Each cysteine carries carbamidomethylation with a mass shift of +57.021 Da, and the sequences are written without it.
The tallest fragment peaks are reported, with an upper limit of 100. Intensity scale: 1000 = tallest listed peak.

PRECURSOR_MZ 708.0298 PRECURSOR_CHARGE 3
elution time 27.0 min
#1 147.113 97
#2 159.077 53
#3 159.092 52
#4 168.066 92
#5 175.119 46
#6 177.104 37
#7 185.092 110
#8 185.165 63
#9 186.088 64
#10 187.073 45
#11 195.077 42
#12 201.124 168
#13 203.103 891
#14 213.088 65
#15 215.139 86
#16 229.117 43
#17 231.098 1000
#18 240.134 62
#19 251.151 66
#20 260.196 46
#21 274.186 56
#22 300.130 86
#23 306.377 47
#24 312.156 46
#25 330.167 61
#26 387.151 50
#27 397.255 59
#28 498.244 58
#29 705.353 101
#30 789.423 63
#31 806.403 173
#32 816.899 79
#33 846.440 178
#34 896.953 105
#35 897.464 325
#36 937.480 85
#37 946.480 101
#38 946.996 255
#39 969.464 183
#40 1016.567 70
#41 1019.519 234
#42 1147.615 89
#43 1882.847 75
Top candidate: TEVTSDTLQKTETGSFHIK (99%)
Molecular formula: C91H148N24O34; Monoisotopic mass: 2121.0590 Da; Mass error: +4.0 ppm; Matched intensity: 62%; Order taken from the database: T1-E2, S5-Q9, T11-E12, T13-F16
Matched peaks: 147.113 [y1], 159.077 [internal TG], 201.124 [internal VT], 203.103 [a2], 213.088 [b2-18], 215.139 [internal TL], 229.117 [internal EV], 231.098 [b2], 251.151 [internal HI], 260.196 [y2], 312.156 [b3-18], 330.167 [b3], 397.255 [y3], 789.423 [y7], 846.440 [y15^2], 896.953 [y16^2], 937.480 [y17-18^2], 946.480 [y17^2], 1019.519 [y9], 1147.615 [y10]

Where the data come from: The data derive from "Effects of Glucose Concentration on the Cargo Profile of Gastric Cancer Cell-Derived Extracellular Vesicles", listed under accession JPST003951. Sample from Mus musculus. The sample: strain: GAN-KP gastric cancer cells; material: extracellular vesicles from conditioned medium. Digestion was done with trypsin. Tandem mass spectra were obtained on Q Exactive.